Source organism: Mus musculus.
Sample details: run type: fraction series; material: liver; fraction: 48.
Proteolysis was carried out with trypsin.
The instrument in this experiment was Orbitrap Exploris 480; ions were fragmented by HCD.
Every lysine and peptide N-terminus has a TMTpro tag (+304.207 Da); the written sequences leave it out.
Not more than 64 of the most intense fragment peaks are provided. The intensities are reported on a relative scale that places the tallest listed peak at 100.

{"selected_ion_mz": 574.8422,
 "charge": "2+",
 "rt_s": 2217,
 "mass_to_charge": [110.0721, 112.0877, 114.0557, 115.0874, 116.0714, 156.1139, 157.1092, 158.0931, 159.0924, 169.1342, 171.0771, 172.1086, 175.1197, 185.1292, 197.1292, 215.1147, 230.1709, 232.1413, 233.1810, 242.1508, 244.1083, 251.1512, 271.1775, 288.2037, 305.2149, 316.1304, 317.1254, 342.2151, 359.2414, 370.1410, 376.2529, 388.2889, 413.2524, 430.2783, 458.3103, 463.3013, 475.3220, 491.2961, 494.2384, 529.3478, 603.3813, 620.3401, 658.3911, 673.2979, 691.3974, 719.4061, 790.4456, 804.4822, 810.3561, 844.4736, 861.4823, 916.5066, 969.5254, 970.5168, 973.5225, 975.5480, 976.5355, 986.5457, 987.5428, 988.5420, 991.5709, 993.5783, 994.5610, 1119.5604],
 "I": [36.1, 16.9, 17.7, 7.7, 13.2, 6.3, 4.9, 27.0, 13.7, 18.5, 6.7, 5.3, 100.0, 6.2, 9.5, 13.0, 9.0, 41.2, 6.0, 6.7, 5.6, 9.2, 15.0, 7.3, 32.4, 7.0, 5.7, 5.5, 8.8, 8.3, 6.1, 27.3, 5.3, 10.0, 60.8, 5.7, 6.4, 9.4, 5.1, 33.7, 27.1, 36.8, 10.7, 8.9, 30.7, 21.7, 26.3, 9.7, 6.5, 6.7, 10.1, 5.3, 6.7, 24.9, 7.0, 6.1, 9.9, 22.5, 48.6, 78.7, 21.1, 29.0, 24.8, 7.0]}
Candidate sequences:
  WEVAALR (0.99)
PTMs: only the fixed ones; Elemental formula: C47[13C]7H86N12[15N]2O13; Precursor mass error: +2.1 ppm; Cleavages seen: 6 of 6; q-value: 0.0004; Protein: Cytochrome b-c1 complex subunit 2, mitochondrial (Uqcrc2, Q9DB77); Position in protein: 149-155; Taxon: Mus musculus; Residues whose order the peaks leave open: none
Matched peaks: 112.09 immonium R-NH3 | 157.11 y1-H2O | 158.09 y1-NH3 | 159.09 immonium W | 175.12 y1 | 242.15 VAA internal | 271.18 y2-NH3 | 288.20 y2 | 305.21 cleaved tag | 342.22 y3-NH3 | 359.24 y3 | 413.25 y4-NH3 | 430.28 y4 | 463.30 a1 | 491.30 b1 | 529.35 y5 | 620.34 b2 | 658.39 y6 | 719.41 b3 | 790.45 b4 | 861.48 b5